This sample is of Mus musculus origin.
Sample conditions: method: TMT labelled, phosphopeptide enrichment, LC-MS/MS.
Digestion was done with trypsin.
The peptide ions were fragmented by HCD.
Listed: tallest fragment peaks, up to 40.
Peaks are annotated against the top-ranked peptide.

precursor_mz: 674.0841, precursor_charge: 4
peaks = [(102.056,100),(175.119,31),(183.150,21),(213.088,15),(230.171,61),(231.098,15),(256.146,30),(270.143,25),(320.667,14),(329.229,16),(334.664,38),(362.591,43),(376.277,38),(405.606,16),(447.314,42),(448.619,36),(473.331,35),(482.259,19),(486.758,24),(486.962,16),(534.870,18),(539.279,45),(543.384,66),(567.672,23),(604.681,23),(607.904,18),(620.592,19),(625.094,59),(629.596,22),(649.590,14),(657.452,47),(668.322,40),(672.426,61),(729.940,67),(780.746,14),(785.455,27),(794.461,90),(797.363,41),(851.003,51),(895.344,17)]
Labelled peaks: {"175.12": "y1 +R", "543.38": "y5^2", "362.59": "y5^3", "607.90": "y6^2 +E", "405.61": "y6^3", "672.43": "y7^2 +E", "448.62": "y7^3", "729.94": "y8^2 +D", "486.96": "y8^3", "794.46": "y9^2 +E", "851.00": "y10^2 +L", "567.67": "y10^3", "534.87": "y5-17^2", "785.46": "y9-18^2", "895.34": "b7-98", "649.59": "precursor-98^4", "102.06": "immonium E", "230.17": "cleaved tag"}
Leading candidate: (+229.16)-GGS(+79.97)S(+79.97)GEELEDEEPVK(+229.16)K(+229.16)R
P(correct): 90%
Modifications: a TMT 6/10/11-plex tag on the N-terminus, phosphorylation on S3, phosphorylation on S4, a TMT 6/10/11-plex tag on K15 and a TMT 6/10/11-plex tag on K16
Elemental formula: C99[13C]12H186N25[15N]3O44P2
Mass error: +3.9 ppm
Bond coverage: 7 of 16
From protein: Hepatoma-derived growth factor-related protein 2 (Hdgfl2, Q3UMU9)
Organism: Mus musculus
Measured neutral mass: 2692.307 Da